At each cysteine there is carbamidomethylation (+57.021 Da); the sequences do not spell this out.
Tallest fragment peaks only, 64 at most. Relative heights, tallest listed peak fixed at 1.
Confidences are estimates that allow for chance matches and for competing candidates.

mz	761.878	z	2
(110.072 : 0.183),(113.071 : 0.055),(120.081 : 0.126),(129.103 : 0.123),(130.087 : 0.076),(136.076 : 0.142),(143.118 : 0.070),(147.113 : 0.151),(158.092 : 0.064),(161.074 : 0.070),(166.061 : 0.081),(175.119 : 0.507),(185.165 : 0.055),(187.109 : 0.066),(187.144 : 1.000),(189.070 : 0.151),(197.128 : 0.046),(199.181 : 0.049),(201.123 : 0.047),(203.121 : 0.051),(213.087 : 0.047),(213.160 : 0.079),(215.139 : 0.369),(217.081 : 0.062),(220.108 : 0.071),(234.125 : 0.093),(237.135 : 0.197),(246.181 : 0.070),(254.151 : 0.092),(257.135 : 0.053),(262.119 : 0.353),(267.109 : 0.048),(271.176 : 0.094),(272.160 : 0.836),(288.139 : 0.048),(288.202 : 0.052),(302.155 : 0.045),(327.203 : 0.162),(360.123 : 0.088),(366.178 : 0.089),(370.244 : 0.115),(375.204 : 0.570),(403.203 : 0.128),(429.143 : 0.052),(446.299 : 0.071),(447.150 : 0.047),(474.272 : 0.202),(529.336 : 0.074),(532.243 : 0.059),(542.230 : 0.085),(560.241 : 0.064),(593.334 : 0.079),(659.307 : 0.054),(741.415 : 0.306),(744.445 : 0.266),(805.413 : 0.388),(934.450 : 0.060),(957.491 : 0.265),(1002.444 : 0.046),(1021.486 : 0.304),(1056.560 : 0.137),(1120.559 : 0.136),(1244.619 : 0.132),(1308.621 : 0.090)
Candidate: TLGMVSEPDM[Oxidation]SIVK (prob. 99%)
Formula: C64H111N15O23S2
Calculated monoisotopic mass: 1521.7419 Da
Intensity explained: 59%
Cleavages seen: 10 of 13
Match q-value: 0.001
Neutral mass: 1521.741 Da
Residues whose order the peaks leave open: T1-L2, P8-D9, S11-I12
Marked peaks:
129.103	y(1)-H2O
130.087	y(1)-NH3
147.113	y(1)
187.144	a(2)
197.128	b(2)-H2O
215.139	b(2)
246.181	y(2)
254.151	b(3)-H2O
272.160	b(3)
288.139	int(GMV)
302.155	int(LGM)
360.123	int(PDM[Oxidation])
375.204	a(4)
403.203	b(4)
446.299	y(4)
529.336	y(5)-CH4SO
560.241	int(PDM[Oxidation]SI)
593.334	y(5)
659.307	int(PDM[Oxidation]SIV)
741.415	y(7)-CH4SO
805.413	y(7)
934.450	y(8)
957.491	y(9)-CH4SO
1021.486	y(9)
1056.560	y(10)-CH4SO
1120.559	y(10)
1244.619	y(12)-CH4SO
1308.621	y(12)

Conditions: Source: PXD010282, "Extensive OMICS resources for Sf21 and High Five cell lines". Organisms in this study: Spodoptera frugiperda and Trichoplusia ni. Sample details: strain: Sf21; material: cells; extract: tryptic peptides, high pH reversed-phase prefractionated; method: MaxQuant Andromeda peak list, HCD FTMS. The digest was prepared with trypsin. Processing: isotope clusters collapsed and converted to charge 1; other peaks left as measured.